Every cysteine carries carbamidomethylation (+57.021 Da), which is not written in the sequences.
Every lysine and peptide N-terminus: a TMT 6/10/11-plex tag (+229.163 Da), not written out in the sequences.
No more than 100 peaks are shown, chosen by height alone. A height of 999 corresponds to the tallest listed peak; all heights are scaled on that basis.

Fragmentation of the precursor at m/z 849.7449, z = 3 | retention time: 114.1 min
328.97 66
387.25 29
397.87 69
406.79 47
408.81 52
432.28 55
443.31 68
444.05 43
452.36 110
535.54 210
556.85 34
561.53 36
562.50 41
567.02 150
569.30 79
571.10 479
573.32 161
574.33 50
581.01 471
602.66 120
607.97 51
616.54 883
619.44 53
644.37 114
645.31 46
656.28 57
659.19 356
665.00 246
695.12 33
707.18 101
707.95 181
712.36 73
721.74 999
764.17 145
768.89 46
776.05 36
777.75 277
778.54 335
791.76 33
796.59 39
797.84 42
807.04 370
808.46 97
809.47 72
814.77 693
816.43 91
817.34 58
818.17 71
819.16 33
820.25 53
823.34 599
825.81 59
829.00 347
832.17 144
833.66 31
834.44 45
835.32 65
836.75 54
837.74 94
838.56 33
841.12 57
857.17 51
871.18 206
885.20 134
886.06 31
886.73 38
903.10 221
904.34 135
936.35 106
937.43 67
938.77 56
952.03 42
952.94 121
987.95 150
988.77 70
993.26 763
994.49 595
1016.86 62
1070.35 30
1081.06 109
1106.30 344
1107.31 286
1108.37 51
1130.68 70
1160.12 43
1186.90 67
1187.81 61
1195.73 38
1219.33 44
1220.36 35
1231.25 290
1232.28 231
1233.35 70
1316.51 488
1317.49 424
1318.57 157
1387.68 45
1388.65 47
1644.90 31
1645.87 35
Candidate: SDHSCSPCAPIIGEYAGEVLR
Est. probability: 99%
Elemental formula: C105[13C]4H172N29[15N]O36S2
Matched intensity: 57%
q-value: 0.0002
Measured neutral mass: 2546.213 Da
Order taken from the database: S1-S6, P7-C8, G17-E18, V19-L20
Ions assigned: 452.36 is b(6)^2, 573.32 is y(5), 574.33 is y(5)+i, 581.01 is b(8)^2, 616.54 is b(9)^2, 644.37 is y(6), 645.31 is y(6)+i, 659.19 is y(12)^2, 665.00 is b(10)^2, 721.74 is b(11)^2, 777.75 is b(12)^2, 807.04 is y(7), 823.34 is y(15)^2, 871.18 is b(14)^2, 885.20 is b(6)-H2O, 886.06 is b(6)-H2O+i, 903.10 is b(6), 936.35 is y(8), 937.43 is y(8)+i, 987.95 is b(16)^2, 993.26 is y(9), 1081.06 is b(18)^2, 1106.30 is y(10), 1107.31 is y(10)+i, 1160.12 is b(8), 1186.90 is b(20)^2, 1219.33 is y(11), 1220.36 is y(11)+i, 1231.25 is b(9), 1232.28 is b(9)+i, 1316.51 is y(12), 1317.49 is y(12)+i, 1387.68 is y(13), 1388.65 is y(13)+i

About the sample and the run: The material is from Homo sapiens. Recorded for this sample: run type: fraction series; material: hiPSC-derived pancreatic endocrine cells and adult pancreatic islets (mixed in TMT pool); extract: basic pH reversed-phase peptide fraction. Protein digestion was performed with trypsin. Instrument: Orbitrap Fusion, CID. Fragments were measured at unit resolution, so match them within 0.5 m/z.